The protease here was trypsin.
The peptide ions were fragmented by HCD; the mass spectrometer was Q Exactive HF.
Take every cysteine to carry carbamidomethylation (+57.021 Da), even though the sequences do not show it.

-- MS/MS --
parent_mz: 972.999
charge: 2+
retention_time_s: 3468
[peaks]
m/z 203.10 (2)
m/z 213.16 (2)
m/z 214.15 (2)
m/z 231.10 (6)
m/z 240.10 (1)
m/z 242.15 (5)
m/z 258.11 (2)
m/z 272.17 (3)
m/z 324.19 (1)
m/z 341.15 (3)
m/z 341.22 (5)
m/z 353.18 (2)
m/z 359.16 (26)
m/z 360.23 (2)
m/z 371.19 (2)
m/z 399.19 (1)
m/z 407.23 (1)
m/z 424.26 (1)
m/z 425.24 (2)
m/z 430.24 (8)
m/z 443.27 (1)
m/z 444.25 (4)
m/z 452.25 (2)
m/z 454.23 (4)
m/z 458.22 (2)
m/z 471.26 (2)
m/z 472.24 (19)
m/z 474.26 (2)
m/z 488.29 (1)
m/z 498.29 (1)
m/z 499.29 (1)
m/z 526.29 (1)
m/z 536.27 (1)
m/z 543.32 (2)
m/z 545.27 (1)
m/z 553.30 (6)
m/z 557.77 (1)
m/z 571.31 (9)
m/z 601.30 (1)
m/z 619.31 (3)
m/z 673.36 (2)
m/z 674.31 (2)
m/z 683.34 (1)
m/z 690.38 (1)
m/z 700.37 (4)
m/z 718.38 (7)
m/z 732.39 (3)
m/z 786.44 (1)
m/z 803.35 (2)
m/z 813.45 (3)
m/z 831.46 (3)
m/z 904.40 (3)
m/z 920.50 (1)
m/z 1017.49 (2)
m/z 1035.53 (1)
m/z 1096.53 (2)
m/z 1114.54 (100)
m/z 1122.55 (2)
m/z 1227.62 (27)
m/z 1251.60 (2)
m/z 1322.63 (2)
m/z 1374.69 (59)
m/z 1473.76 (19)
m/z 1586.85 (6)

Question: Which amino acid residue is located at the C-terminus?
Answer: Residue: arginine (R).

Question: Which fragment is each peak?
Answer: 203.10 = a(2)+, 213.16 = internal LV, 214.15 = internal QL-CO, 231.10 = b(2)+, 240.10 = internal EQ-H2O, 242.15 = internal QL, 258.11 = internal EQ, 272.17 = y(2)+, 341.15 = b(3)-H2O+, 341.22 = internal QLV, 353.18 = internal EQL-H2O, 359.16 = b(3)+, 360.23 = internal LVF, 371.19 = internal EQL, 430.24 = y(4)+, 444.25 = a(4)+, 454.23 = b(4)-H2O+, 472.24 = b(4)+, 488.29 = internal QLVF, 543.32 = a(5)+, 545.27 = y(5)+, 553.30 = b(5)-H2O+, 557.77 = y(10)++, 571.31 = b(5)+, 674.31 = y(6)+, 690.38 = a(6)+, 700.37 = b(6)-H2O+, 718.38 = b(6)+, 803.35 = y(7)+, 813.45 = b(7)-H2O+, 831.46 = b(7)+, 904.40 = y(8)+, 1017.49 = y(9)+, 1096.53 = y(10)-H2O+, 1114.54 = y(10)+, 1227.62 = y(11)+, 1374.69 = y(12)+, 1473.76 = y(13)+, 1586.85 = y(14)+

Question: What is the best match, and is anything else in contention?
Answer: TEQLVFLPLTEEDSAPR (99%)

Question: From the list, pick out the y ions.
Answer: y2, y4, y5, y6, y7, y8, y9, y10, y11, y12, y13 and y14.

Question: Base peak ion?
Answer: That peak, m/z 1114.54, is y(10)+: the last 10 residues (PLTEEDSAPR), charge 1+.

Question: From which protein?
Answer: Slr0841 protein (slr0841, Q55426), residues 275 to 291.